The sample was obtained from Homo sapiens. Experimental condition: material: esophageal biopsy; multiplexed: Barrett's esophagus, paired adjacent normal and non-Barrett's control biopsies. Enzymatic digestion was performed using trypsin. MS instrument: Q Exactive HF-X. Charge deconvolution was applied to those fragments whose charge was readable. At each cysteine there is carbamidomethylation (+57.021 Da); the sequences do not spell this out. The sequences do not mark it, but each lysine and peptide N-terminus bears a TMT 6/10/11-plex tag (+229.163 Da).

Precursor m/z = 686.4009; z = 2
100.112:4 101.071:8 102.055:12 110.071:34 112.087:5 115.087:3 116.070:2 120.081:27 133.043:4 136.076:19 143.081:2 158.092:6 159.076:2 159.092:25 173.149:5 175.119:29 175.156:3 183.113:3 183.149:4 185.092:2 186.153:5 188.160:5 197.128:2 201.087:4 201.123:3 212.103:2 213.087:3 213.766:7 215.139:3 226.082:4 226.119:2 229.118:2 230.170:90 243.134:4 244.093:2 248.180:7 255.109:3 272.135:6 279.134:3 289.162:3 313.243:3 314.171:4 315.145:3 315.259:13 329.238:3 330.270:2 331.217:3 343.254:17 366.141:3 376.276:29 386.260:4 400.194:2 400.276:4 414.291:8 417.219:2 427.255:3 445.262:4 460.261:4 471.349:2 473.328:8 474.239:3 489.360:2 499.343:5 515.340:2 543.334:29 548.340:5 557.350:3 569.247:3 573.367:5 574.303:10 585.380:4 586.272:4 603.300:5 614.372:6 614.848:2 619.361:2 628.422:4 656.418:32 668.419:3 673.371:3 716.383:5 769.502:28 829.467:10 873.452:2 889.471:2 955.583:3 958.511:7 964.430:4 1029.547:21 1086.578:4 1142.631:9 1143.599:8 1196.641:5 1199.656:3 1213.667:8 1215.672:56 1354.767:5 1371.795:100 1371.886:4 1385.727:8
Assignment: LAEIIWQNR
Chance of being right: 99%
PTMs: only the fixed ones; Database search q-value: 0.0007
Ion assignments:
ion	m/z
imm(Q)	101.071
imm(E)	102.055
imm(R-NH3)	112.087
y1-NH3	158.092
imm(W)	159.092
y1	175.119
tag ion	230.170
y2-NH3	272.135
y2	289.162
int. AEI	314.171
a1	315.259
b1	343.254
y3-NH3	400.194
b2	414.291
y3	417.219
int. AEII	427.255
a3	515.340
b3	543.334
y4-NH3	586.272
y4	603.300
a4	628.422
b4	656.418
y5	716.383
b5	769.502
y6	829.467
b6	955.583
y7	958.511
y8	1029.547
precursor	1371.795